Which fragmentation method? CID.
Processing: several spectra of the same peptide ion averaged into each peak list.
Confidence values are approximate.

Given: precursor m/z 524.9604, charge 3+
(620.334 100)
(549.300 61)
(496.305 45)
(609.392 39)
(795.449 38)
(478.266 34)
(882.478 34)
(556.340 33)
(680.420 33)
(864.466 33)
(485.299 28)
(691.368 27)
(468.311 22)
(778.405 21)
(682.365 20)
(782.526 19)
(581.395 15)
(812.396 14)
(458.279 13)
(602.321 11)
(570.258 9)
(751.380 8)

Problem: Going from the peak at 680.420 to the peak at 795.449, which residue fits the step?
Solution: Gap 115.029: aspartate (D), residue mass 115.027.

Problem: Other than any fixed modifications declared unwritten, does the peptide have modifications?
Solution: Yes, oxidation on M15.

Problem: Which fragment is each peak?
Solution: 478.266 (y4), 549.300 (y5 +A), 620.334 (y6 +A), 691.368 (y7 +A), 778.405 (y8 +S), 496.305 (b5), 609.392 (b6 +I), 680.420 (b7 +A), 795.449 (b8 +D), 882.478 (b9 +S), 485.299 (y5-CH4SO), 556.340 (y6-CH4SO), 864.466 (b9-H2O), 468.311 (a5), 581.395 (a6)

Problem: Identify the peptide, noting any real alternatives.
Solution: IPATLIADSAAAALM[Oxidation]K [98%]

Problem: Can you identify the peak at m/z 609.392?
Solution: m/z 609.392: b6, the first 6 residues (IPATLI), charge 1+.

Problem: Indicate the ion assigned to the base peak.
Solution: m/z 620.334 is assigned as y6, that is, the last 6 residues (AAALMK), charge 1+.

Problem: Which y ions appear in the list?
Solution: y4, y5, y6, y7 and y8.

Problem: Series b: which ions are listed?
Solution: b5, b6, b7, b8 and b9.